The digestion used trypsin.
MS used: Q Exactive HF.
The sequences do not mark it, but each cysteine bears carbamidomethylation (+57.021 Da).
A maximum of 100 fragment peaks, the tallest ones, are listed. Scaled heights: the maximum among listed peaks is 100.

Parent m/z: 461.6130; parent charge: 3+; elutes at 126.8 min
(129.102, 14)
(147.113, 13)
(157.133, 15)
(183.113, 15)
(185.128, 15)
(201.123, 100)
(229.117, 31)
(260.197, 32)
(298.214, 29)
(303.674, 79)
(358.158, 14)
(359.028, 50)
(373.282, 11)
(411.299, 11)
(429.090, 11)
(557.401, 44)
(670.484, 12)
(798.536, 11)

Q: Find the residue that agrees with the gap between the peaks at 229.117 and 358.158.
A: Observed 129.041, residue mass 129.043, matched to glutamate (E).

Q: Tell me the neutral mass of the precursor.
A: 1381.817 Da. Working: subtract the proton mass 1.00728 from the m/z, then multiply by 3.

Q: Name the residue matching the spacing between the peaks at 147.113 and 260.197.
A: The residue matching the gap of 113.084 is leucine or isoleucine (L/I), residue mass 113.084.

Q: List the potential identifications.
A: DLEVQGALALILK
Probability correct: 0.99
Other candidates: none found

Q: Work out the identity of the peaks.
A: y1 = 147.113, y2 = 260.197, y3 = 373.282, y5 = 557.401, y6 = 670.484, y8 = 798.536, b2 = 229.117, b3 = 358.158, y1-H2O = 129.102, a2 = 201.123, internal AL-CO = 157.133, internal AL = 185.128, internal LAL = 298.214

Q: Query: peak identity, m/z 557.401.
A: The ion observed at m/z 557.401 is y5. It represents the last 5 residues (ALILK), charge 1+.

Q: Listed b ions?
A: b2 and b3.

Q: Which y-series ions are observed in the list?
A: y1, y2, y3, y5, y6 and y8.

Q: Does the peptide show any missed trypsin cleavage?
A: Missed sites: 0.